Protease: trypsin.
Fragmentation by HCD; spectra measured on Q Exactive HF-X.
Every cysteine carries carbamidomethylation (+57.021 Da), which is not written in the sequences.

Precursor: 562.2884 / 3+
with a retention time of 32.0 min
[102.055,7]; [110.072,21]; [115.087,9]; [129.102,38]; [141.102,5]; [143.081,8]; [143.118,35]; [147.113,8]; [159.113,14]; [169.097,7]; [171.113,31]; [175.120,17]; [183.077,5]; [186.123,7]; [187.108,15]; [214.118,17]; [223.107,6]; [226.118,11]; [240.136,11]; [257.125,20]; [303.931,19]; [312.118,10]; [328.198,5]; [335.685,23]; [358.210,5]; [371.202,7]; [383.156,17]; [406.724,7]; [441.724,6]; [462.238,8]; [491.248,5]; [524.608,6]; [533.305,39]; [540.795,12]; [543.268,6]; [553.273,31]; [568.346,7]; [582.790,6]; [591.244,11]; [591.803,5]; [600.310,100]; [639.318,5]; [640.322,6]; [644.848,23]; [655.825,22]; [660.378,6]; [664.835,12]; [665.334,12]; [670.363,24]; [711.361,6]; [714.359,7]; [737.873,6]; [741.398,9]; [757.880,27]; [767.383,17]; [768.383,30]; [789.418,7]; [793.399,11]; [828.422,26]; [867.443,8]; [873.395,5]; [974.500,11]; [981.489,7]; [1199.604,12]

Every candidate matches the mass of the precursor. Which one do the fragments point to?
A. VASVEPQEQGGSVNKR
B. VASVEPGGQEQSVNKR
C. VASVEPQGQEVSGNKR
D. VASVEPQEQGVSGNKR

Result: C, VASVEPQGQEVSGNKR.

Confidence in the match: 0.90
Peak annotations:
* 102.06 = E immonium
* 143.12 = a2+
* 171.11 = b2+
* 175.12 = y1+
* 240.14 = b3-H2O+
* 543.27 = y10-NH3++
* 591.80 = y11-NH3++
* 600.31 = y11++
* 655.83 = y12-H2O++
* 660.38 = y6+
* 664.84 = y12++
* 665.33 = y12++ isotope
* 711.36 = b7+
* 714.36 = y13++
* 757.88 = y14++
* 768.38 = b8+
* 789.42 = y7+
* 793.40 = y15++
* 974.50 = y9+
* 1199.60 = y11+